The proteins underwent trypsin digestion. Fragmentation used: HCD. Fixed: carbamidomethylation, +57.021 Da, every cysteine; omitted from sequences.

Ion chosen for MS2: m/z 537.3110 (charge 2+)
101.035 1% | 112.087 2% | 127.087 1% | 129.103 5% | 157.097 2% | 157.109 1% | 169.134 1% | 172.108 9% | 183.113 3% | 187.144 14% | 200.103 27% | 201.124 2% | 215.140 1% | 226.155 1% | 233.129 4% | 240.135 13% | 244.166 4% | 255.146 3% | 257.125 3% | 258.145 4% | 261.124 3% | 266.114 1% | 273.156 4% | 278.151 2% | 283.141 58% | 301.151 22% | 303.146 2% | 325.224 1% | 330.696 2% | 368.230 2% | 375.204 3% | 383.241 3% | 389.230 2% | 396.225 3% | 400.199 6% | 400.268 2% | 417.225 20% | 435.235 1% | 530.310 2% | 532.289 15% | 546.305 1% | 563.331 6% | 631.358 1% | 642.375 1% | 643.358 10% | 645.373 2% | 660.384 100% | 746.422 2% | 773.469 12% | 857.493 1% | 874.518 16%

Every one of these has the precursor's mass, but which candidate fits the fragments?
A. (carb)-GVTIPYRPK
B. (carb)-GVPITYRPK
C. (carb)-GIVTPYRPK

(carb)-GVTIPYRPK (A). Ion types: b and y; matched: 10 for A, 7 for B and 6 for C.

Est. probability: 0.99
Peak assignments: [(101.035, "b1"), (112.087, "immonium R-NH3"), (129.103, "y1-H2O"), (172.108, "a2"), (183.113, "internal VT-H2O"), (187.144, "internal TI-CO"), (200.103, "b2"), (201.124, "internal VT"), (215.140, "internal TI"), (226.155, "y2-H2O"), (233.129, "internal PY-CO"), (244.166, "y2"), (261.124, "internal PY"), (273.156, "a3"), (283.141, "b3-H2O"), (301.151, "b3"), (330.696, "y5^2"), (383.241, "y3-NH3"), (396.225, "b4-H2O"), (400.268, "y3"), (417.225, "internal PYR"), (530.310, "internal IPYR"), (546.305, "y4-NH3"), (563.331, "y4"), (643.358, "y5-NH3"), (660.384, "y5"), (773.469, "y6"), (857.493, "y7-NH3"), (874.518, "y7")]